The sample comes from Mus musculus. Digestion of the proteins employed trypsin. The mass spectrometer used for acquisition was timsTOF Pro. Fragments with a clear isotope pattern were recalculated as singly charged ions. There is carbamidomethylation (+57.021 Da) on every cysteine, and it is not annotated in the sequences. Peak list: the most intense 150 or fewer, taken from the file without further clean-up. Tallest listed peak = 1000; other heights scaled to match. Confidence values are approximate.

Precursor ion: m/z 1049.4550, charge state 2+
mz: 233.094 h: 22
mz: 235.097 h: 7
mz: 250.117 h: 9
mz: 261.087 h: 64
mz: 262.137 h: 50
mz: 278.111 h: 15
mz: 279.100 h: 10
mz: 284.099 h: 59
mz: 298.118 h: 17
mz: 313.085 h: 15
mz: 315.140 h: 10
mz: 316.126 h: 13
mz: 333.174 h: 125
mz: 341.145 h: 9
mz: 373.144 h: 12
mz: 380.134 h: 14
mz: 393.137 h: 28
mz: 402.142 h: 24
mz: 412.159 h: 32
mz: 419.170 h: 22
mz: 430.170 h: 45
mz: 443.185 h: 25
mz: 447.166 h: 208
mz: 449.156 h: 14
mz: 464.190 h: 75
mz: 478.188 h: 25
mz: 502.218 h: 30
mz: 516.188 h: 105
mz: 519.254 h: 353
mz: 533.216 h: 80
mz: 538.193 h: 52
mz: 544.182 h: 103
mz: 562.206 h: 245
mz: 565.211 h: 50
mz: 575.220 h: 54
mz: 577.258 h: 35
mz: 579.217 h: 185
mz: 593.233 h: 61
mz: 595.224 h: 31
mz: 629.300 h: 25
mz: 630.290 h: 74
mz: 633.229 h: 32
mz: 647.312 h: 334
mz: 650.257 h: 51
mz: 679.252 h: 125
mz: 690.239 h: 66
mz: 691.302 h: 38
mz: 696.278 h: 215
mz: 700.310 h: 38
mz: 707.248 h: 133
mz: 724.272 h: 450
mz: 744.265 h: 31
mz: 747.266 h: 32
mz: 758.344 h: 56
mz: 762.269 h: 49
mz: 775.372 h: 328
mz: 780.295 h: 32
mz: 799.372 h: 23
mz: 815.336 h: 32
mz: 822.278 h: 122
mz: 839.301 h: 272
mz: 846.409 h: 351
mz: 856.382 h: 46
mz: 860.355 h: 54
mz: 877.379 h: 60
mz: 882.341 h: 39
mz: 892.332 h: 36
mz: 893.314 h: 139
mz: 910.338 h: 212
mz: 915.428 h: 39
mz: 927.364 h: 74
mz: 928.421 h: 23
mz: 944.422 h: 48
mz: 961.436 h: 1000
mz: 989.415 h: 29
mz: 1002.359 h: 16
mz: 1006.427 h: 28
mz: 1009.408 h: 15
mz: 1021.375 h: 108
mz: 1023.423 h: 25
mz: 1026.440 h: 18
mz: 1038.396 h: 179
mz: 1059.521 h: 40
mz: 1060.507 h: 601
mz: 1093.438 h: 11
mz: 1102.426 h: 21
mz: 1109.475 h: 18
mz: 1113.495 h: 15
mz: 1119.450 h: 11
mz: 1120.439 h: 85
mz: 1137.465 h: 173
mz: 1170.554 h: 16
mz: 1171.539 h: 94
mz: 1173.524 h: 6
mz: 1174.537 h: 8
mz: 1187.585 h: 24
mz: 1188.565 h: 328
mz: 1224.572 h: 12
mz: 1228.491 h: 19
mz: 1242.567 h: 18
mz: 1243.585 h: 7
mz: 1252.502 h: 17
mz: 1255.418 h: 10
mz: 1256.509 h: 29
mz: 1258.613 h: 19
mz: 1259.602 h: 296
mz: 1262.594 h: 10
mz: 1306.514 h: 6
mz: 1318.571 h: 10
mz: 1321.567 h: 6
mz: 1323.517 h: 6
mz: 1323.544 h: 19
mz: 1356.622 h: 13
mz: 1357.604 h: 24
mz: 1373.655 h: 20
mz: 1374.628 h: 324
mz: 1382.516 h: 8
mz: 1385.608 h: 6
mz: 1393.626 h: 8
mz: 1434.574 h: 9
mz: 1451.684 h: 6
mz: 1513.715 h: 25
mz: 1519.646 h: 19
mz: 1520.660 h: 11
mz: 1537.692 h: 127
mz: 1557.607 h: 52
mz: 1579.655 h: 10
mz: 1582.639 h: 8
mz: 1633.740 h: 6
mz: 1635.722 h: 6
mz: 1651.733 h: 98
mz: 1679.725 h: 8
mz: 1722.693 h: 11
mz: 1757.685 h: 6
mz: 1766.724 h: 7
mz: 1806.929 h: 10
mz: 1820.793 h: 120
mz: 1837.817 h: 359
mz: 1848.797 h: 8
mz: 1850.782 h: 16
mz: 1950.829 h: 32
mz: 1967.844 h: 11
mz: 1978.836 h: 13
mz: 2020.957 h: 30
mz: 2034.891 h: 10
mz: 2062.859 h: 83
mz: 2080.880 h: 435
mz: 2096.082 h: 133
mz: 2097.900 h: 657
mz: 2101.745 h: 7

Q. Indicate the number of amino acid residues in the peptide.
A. 17 amino acid residues.

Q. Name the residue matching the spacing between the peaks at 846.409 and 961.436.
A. The residue matching the gap of 115.027 is asparagine (N) with deamidation, residue mass 115.027.

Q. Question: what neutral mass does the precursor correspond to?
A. 2096.895 Da, from (m/z − 1.00728) × 2.

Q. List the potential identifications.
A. MEWNYDAQVN[+0.9840]AQQWADK [99%]

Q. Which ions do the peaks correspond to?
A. {"233.094": "a2", "250.117": "int(NY-28)", "261.087": "b2", "262.137": "y2", "278.111": "int(NY)", "298.118": "int(EW-18)", "316.126": "int(EW)", "333.174": "y3", "393.137": "int(NYD)", "412.159": "int(EWN-18)", "419.170": "a3", "430.170": "int(EWN)", "443.185": "int(N[+0.9840]AQQ)", "447.166": "b3", "464.190": "int(WNY)", "519.254": "y4", "544.182": "b4-17", "579.217": "int(WNYD)", "593.233": "int(EWNY)", "629.300": "y5-18", "630.290": "y5-17", "647.312": "y5", "696.278": "a5", "707.248": "b5-17", "724.272": "b5", "758.344": "y6-17", "775.372": "y6", "822.278": "b6-17", "839.301": "b6", "846.409": "y7", "882.341": "a7", "892.332": "b7-18", "893.314": "b7-17", "910.338": "b7", "944.422": "y8-17", "961.436": "y8", "1021.375": "b8-17", "1038.396": "b8", "1060.507": "y9", "1109.475": "a9", "1119.450": "b9-18", "1120.439": "b9-17", "1137.465": "b9", "1170.554": "y10-18", "1171.539": "y10-17", "1188.565": "y10", "1242.567": "y11-17", "1252.502": "b10", "1259.602": "y11", "1306.514": "b11-17", "1323.544": "b11", "1356.622": "y12-18", "1357.604": "y12-17", "1374.628": "y12", "1434.574": "b12-17", "1537.692": "y13", "1579.655": "b13", "1633.740": "y14-18", "1651.733": "y14", "1820.793": "y15-17", "1837.817": "y15", "2097.900": "prec"}

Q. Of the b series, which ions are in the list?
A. b2, b3, b5, b6, b7, b8, b9, b10, b11 and b13.

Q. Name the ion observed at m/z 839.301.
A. Identity of m/z 839.301: b6 - the first 6 residues (MEWNYD), charge 1+.